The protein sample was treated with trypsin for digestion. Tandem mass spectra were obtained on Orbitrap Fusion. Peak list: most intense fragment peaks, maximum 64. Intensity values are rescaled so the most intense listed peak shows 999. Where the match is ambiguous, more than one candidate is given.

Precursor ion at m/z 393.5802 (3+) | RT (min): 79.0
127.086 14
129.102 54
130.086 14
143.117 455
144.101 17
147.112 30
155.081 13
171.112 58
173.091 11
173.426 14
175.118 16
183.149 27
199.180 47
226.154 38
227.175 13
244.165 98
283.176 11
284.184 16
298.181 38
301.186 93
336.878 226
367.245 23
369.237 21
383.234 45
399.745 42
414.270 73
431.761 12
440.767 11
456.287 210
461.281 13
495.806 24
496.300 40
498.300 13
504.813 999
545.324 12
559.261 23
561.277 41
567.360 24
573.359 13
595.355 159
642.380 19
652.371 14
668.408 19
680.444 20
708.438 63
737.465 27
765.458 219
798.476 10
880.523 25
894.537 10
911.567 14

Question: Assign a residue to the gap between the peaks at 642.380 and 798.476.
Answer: Gap 156.096: arginine (R), residue mass 156.101.

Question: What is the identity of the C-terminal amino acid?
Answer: Residue: lysine (K).

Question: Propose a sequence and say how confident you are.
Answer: GIPLRVEIGPK, 99%

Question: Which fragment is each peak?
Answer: 147.112 (y1) | 244.165 (y2) | 301.186 (y3) | 414.270 (y4) | 642.380 (y6) | 798.476 (y7) | 399.745 (y7²⁺) | 911.567 (y8) | 456.287 (y8²⁺) | 504.813 (y9²⁺) | 336.878 (y9³⁺) | 171.112 (b2) | 765.458 (b7) | 383.234 (b7²⁺) | 129.102 (y1-H2O) | 130.086 (y1-NH3) | 226.154 (y2-H2O) | 283.176 (y3-H2O) | 894.537 (y8-NH3) | 495.806 (y9-H2O²⁺) | 496.300 (y9-NH3²⁺) | 143.117 (a2) | 737.465 (a7) | 127.086 (int GP-CO) | 155.081 (int GP) | 367.245 (int PLR) | 498.300 (int LRVE) | 595.355 (int PLRVE) | 708.438 (int PLRVEI)